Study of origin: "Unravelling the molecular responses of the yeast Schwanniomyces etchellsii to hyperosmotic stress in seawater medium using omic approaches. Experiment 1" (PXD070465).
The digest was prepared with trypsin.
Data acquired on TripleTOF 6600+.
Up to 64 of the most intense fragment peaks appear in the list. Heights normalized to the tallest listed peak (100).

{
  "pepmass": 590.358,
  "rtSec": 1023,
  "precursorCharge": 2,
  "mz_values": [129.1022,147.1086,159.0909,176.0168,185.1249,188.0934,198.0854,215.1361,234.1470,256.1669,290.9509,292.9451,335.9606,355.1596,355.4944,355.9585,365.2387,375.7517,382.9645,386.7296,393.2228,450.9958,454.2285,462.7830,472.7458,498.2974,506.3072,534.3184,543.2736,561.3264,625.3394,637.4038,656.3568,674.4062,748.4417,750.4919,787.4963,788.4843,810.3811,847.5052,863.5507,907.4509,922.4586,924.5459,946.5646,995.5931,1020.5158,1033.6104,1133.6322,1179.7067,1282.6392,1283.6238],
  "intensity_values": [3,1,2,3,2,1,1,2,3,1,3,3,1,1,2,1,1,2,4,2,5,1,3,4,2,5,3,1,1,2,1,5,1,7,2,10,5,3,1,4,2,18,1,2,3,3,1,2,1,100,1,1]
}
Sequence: LAAHLIEVVSK [99%]
Explained intensity: 63%; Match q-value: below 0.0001
Annotated peaks: 129.1022 = y1-H2O+; 185.1249 = b2+; 234.1470 = y2+; 256.1669 = b3+; 393.2228 = b4+; 462.7830 = y8++; 498.2974 = y9++; 506.3072 = b5+; 561.3264 = y5+; 674.4062 = y6+; 748.4417 = b7+; 787.4963 = y7+; 847.5052 = b8+; 924.5459 = y8+; 946.5646 = b9+; 995.5931 = y9+; 1033.6104 = b10+; 1179.7067 = precursor+